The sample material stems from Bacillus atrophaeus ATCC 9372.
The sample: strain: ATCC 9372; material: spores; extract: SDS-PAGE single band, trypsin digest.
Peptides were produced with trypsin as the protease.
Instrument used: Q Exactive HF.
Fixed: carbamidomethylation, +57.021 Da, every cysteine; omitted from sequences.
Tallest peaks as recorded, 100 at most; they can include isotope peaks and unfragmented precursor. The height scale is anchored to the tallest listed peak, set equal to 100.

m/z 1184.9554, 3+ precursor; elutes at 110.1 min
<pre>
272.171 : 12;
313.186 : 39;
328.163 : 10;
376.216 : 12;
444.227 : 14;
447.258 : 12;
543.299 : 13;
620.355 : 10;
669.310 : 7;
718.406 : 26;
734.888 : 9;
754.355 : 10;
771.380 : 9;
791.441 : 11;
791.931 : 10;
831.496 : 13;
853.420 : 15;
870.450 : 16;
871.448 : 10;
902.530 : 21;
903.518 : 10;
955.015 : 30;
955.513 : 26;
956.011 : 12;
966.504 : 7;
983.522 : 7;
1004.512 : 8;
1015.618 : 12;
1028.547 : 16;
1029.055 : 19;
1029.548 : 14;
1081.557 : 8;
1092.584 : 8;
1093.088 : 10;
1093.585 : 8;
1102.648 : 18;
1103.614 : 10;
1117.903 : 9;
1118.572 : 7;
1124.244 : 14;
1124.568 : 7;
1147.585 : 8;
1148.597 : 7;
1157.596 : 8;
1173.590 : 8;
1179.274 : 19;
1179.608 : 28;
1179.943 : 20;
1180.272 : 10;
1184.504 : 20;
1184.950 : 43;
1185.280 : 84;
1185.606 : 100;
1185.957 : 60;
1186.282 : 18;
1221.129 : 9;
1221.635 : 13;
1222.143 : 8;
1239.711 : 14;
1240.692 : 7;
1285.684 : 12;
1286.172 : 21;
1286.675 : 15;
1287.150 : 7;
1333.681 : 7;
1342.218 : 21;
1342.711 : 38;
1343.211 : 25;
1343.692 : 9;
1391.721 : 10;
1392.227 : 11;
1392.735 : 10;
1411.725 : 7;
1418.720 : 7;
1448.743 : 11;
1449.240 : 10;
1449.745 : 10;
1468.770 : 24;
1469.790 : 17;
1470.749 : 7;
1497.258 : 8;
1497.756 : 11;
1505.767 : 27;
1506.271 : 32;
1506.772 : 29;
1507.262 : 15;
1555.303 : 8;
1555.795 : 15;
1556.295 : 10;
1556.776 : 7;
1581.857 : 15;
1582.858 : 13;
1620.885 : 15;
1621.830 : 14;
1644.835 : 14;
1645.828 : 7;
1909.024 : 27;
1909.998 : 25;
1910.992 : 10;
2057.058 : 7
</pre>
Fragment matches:
| m/z | ion |
|---|---|
| 376.216 | y4 |
| 447.258 | y5 +A |
| 718.406 | y8 +GTL |
| 831.496 | y9 +I |
| 902.530 | y10 +A |
| 1015.618 | y11 +I |
| 1102.648 | y12 +S |
| 1239.711 | y13 +H |
| 620.355 | y13++ |
| 1411.725 | y15 +GD |
| 1468.770 | y16 +G |
| 734.888 | y16++ |
| 1581.857 | y17 +L |
| 791.441 | y17++ |
| 1909.024 | y20 +PMV |
| 955.015 | y20++ |
| 1028.547 | y21++ +F |
| 1092.584 | y22++ +K |
| 1221.129 | y24++ +EQ |
| 1285.684 | y25++ +E |
| 1342.218 | y26++ +I |
| 1391.721 | y27++ +V |
| 1448.743 | y28++ +N |
| 1505.767 | y29++ +N |
| 1555.303 | y30++ +V |
| 313.186 | b3 +LAQ |
| 444.227 | b4 +M |
| 543.299 | b5 +V |
| 771.380 | b7 +NN |
| 870.450 | b8 +V |
| 983.522 | b9 +I |
| 1644.835 | b14 |
| 1157.596 | b21++ |
| 1497.258 | b28++ |
| 1333.681 | y26-NH3++ |
| 754.355 | b7-NH3 |
| 853.420 | b8-NH3 |
| 966.504 | b9-NH3 |
| 1179.274 | precursor-NH3+++ |
| 1184.950 | precursor+++ |
| 328.163 | VNN internal |
| 871.448 | b8 M+1 |
| 955.513 | y20++ M+1 |
| 956.011 | y20++ M+2 |
| 1029.055 | y21++ M+1 |
| 1029.548 | y21++ M+2 |
| 1093.088 | y22++ M+1 |
| 1093.585 | y22++ M+2 |
| 1179.608 | precursor-NH3+++ M+1 |
| 1179.943 | precursor-NH3+++ M+2 |
| 1180.272 | precursor-NH3+++ M+3 |
| 1185.280 | precursor+++ M+1 |
| 1185.606 | precursor+++ M+2 |
| 1221.635 | y24++ M+1 |
| 1222.143 | y24++ M+2 |
| 1342.711 | y26++ M+1 |
| 1343.211 | y26++ M+2 |
| 1392.227 | y27++ M+1 |
| 1392.735 | y27++ M+2 |
| 1449.240 | y28++ M+1 |
| 1449.745 | y28++ M+2 |
| 1497.756 | b28++ M+1 |
| 1506.271 | y29++ M+1 |
| 1506.772 | y29++ M+2 |
| 1507.262 | y29++ M+3 |
| 1555.795 | y30++ M+1 |
| 1556.295 | y30++ M+2 |
| 1582.858 | y17 M+1 |
| 1645.828 | b14 M+1 |
Rank 1: LAQMVNNVIEEQKFPMVLGGDHSIAIGTLAGTAK
Chance of being right: 99%
Monoisotopic mass: 3551.8480 Da
Mass error: -1.0 ppm
Share of listed intensity explained: 76%
Bond coverage: 23 of 33
Protein match: Arginase (BATR1942_18215, A0ABM5M2T5)
Residues: 76-109
Protein's organism: Bacillus atrophaeus
Residues the ladder does not order: L1-Q3, E11-Q12, P15-V17, G20-D21, G27-T28, G31-K34